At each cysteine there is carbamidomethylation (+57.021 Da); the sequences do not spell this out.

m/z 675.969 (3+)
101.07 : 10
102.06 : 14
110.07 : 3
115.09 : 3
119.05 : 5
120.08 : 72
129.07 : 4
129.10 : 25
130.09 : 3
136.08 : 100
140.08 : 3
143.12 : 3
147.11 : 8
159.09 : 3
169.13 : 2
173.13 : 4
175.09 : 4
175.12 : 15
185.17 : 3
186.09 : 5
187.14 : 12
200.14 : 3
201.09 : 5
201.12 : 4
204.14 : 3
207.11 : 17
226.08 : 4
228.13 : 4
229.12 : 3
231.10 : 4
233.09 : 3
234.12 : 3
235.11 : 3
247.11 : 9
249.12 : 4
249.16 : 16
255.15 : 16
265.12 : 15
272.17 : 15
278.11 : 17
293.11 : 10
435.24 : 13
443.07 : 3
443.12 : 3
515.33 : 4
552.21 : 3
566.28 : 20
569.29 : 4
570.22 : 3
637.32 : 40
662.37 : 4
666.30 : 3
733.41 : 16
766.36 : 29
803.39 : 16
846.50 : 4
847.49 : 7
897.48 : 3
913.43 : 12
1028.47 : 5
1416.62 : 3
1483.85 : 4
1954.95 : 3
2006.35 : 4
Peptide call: EYYNIMGQNFEAMYPR
ID confidence: 99%
Mods: none; Elemental formula: C91H128N22O27S2; Theoretical neutral mass: 2024.8761 Da; Share of listed intensity explained: 64%; Cleavages seen: 9 of 15; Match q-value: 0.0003; From protein: TDP-N-acetylfucosamine:lipid II N-acetylfucosaminyltransferase (TPHV1_10082, A0A0B7GPC7)
Matched peaks:
101.07 → imm Q
102.06 → a1
120.08 → imm F
136.08 → imm Y
175.12 → y1
186.09 → int GQ
200.14 → int NI-CO
201.09 → int EA
228.13 → int NI
255.15 → y2-NH3
265.12 → a2
272.17 → y2
278.11 → int YN
293.11 → b2
435.24 → y3
552.21 → b4-H2O
566.28 → y4
570.22 → b4
637.32 → y5
766.36 → y6
913.43 → y7

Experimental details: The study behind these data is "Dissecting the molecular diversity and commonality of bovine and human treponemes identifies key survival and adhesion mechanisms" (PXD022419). Experimental condition: material: cell pellet. Digest: trypsin. Acquisition instrument: Q Exactive.